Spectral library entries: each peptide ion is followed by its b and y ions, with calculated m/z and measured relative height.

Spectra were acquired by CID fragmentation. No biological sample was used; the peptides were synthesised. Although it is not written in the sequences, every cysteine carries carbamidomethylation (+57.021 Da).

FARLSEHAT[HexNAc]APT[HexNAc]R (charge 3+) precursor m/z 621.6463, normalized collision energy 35
456.7379|100 b8(2+)
576.2988|91 y3
421.2194|88 b7(2+)
647.3359|26 y4
841.4315|21 b7
704.3726|14 b6
951.4630|13 y5
822.9130|12 y11(2+)
644.3200|9 b10(2+)
644.8044|9 y8(2+)
479.2460|8 y2
608.8015|6 b9(2+)
1022.5001|6 y6
912.4686|4 b8
288.6530|3 y3(2+)
375.2139|3 b3
575.3300|2 b5
488.2980|1 b4
511.7537|1 y6(2+)
692.8464|1 b11(2+)
744.8625|1 y10(2+)

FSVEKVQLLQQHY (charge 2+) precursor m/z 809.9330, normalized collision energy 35
1028.5524|100 y8
719.3961|95 b12(2+)
1044.6088|82 b9
688.3413|73 y5
801.4254|67 y6
690.3821|63 b6
929.4839|54 y7
931.5247|45 b8
1156.6473|40 y9
575.2573|37 y4
1172.6674|31 b10
1300.7260|31 b11
319.1401|28 y2
692.8828|21 y11(2+)
736.3988|20 y12(2+)
1285.6899|18 y10
463.2187|17 b4
578.8273|17 y9(2+)
643.3486|17 y10(2+)
818.4407|17 b7
591.3137|14 b5
447.1987|7 y3
1384.7583|4 y11
650.8666|3 b11(2+)
334.1761|2 b3
345.6947|2 b6(2+)
409.7240|2 b7(2+)
586.8373|2 b10(2+)
466.2660|1 b8(2+)

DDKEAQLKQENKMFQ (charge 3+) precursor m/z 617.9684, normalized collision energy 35
853.4143|100 b14(2+)
747.3745|80 y12(2+)
682.8532|50 y11(2+)
796.3658|34 y6
779.8801|20 b13(2+)
800.3785|20 b7
811.4219|20 y13(2+)
924.4244|20 y7
583.3054|18 y9(2+)
667.3232|18 y5
294.1448|16 y2
526.7633|14 y8(2+)
714.3599|14 b12(2+)
488.1987|11 b4
593.2910|11 b10(2+)
928.4734|11 b8
528.7697|9 b9(2+)
553.2803|9 y4
559.2358|9 b5
650.3124|9 b11(2+)
687.2944|9 b6
462.7158|7 y7(2+)
647.3347|7 y10(2+)
244.6030|5 b4(2+)
359.1561|5 b3
425.1853|5 y3
1052.5193|5 y8
277.1438|2 y4(2+)

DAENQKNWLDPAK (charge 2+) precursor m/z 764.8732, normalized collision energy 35
315.2027|100 y3
1214.5437|90 b10
843.4359|68 y7
430.1569|51 b4
1099.5167|44 b9
729.3930|38 y6
543.3137|33 y5
707.3597|24 y12(2+)
671.8411|21 y11(2+)
686.3104|21 b6
607.7755|19 b10(2+)
316.1139|18 b3
986.4326|15 b8
800.3533|13 b7
1382.6335|12 b12
656.3018|9 b11(2+)
691.8204|8 b12(2+)
1213.6324|6 y10
550.2620|3 b9(2+)
365.2001|2 y6(2+)
486.2691|2 y8(2+)
971.5309|2 y8
218.1499|1 y2
558.2155|1 b5
1342.6750|1 y11

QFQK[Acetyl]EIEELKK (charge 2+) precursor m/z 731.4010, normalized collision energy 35
888.5037|100 y7
646.3770|98 y5
1058.6093|95 y8
759.4611|79 y6
517.3344|73 y4
1187.5942|59 b9
1186.6677|54 y9
594.3008|47 b9(2+)
658.3483|46 b10(2+)
388.2918|43 y3
703.3409|40 b5
667.3718|38 y10(2+)
404.1928|30 b3
1074.5103|29 b8
275.2078|28 y2
945.4677|23 b7
529.8082|21 y8(2+)
816.4250|15 b6
276.1343|12 b2
1315.6892|11 b10
574.2984|7 b4
1333.7362|6 y10
537.7587|5 b8(2+)
473.2375|4 b7(2+)
352.1741|2 b5(2+)
380.2342|2 y6(2+)
444.7555|2 y7(2+)

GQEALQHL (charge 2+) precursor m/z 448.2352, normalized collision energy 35
710.3832|100 y6
581.3406|50 y5
186.0873|43 b2
510.3035|39 y4
397.2194|31 y3
315.1299|20 b3
382.6879|19 b7(2+)
386.1670|18 b4
499.2511|18 b5
269.1608|15 y2
627.3097|10 b6
764.3686|5 b7
355.6952|3 y6(2+)
419.7245|2 y7(2+)

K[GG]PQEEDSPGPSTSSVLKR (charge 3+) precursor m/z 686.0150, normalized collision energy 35
564.8222|100 y11(2+)
608.3383|92 y12(2+)
487.7851|49 y9(2+)
841.3687|45 b6
907.4500|41 y17(2+)
928.4007|40 b7
974.5629|22 y9
790.4781|19 y7
858.9236|18 y16(2+)
1031.5844|18 y10
516.2958|17 y10(2+)
1082.4749|17 b9
340.1979|14 b2
602.3984|14 y5
665.8517|13 y13(2+)
877.5101|13 y8
730.3730|11 y14(2+)
794.8943|10 y15(2+)
597.2991|9 b4
416.2980|8 y3
541.7411|8 b9(2+)
468.2565|7 b3
515.3664|7 y4
633.7835|7 b11(2+)
726.3417|7 b5
1128.6372|7 y11
513.2303|5 b8(2+)
590.2675|5 b10(2+)
727.8234|5 b13(2+)
395.7427|4 y7(2+)
208.6526|3 y3(2+)
464.7040|3 b7(2+)
689.4304|3 y6
771.3394|3 b14(2+)
1215.6692|3 y12
303.2139|2 y2
345.2189|2 y6(2+)
439.2587|2 y8(2+)
820.8735|2 b15(2+)
941.4631|2 b17(2+)
1025.4534|2 b8
301.7029|1 y5(2+)
363.6745|1 b5(2+)
1266.5597|1 b11

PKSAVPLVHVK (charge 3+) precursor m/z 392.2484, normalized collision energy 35
346.7263|100 y6(2+)
483.2926|30 b5
692.4454|20 y6
482.3085|18 y4
242.1499|10 b5(2+)
693.4294|9 b7
595.3926|8 y5
465.2820|6 b9(2+)
383.2401|5 y3
226.1550|4 b2
290.6763|4 b6(2+)
475.2951|4 y9(2+)
241.6579|3 y4(2+)
298.2000|3 y5(2+)
396.2605|3 y7(2+)
246.1812|2 y2
384.2242|2 b4
514.8162|2 b10(2+)
539.3426|2 y10(2+)